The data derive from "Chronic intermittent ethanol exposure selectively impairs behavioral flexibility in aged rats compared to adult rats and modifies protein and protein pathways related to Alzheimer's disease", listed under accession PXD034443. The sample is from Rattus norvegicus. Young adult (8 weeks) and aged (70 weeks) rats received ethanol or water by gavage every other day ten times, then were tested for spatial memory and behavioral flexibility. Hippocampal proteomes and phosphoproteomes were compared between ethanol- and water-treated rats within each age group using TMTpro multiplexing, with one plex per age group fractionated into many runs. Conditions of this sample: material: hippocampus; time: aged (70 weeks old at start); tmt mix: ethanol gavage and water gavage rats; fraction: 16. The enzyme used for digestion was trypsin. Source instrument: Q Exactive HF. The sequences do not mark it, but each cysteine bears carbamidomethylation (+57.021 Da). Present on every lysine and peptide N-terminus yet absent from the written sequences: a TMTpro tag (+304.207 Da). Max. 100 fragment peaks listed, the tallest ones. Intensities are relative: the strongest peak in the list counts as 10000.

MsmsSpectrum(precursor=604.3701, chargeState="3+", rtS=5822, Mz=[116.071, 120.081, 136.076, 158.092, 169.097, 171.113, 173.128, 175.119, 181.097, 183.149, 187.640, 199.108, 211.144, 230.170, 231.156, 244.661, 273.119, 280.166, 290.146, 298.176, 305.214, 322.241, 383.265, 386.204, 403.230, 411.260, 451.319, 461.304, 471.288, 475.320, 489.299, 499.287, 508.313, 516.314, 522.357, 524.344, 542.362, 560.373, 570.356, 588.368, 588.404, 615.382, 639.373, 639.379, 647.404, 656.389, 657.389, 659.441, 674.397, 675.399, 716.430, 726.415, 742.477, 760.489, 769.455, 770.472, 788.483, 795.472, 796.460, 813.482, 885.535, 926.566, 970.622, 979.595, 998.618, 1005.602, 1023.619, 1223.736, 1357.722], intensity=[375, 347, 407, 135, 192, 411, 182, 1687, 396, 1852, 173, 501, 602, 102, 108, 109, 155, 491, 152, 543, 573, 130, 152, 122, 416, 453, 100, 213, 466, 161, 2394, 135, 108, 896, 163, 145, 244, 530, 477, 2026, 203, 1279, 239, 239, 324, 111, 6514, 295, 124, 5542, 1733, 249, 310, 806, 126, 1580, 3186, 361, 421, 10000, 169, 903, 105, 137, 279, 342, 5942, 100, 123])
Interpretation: PSVSLPLPTVLLDR (confident)
Chemical formula: C77[13C]7H144N18[15N]2O23; Share of listed intensity explained: 92%; Neutral mass: 1810.088 Da; Order not fixed by the main ion series: P1-S2
Annotation: [(175.119, "y1"), (290.146, "y2"), (403.230, "y3"), (516.314, "y4"), (615.382, "y5"), (716.430, "y6"), (813.482, "y7"), (926.566, "y8"), (1023.619, "y9"), (1223.736, "y11"), (489.299, "b2"), (588.368, "b3"), (675.399, "b4"), (788.483, "b5"), (885.535, "b6"), (998.618, "b7"), (158.092, "y1-NH3"), (273.119, "y2-NH3"), (386.204, "y3-NH3"), (499.287, "y4-NH3"), (795.472, "y7-H2O"), (796.460, "y7-NH3"), (1005.602, "y9-H2O"), (471.288, "b2-H2O"), (570.356, "b3-H2O"), (657.389, "b4-H2O"), (770.472, "b5-H2O"), (461.304, "a2"), (560.373, "a3"), (647.404, "a4"), (760.489, "a5"), (970.622, "a7"), (171.113, "int(PT-CO)"), (181.097, "int(PT-H2O)"), (183.149, "int(LP-CO)"), (199.108, "int(PT)"), (211.144, "int(LP)"), (280.166, "int(SLP-H2O)"), (298.176, "int(SLP)"), (411.260, "int(SLPL)"), (508.313, "int(PLPTV)"), (524.344, "int(PTVLL)"), (639.373, "int(PTVLLD)"), (305.214, "intact tag")]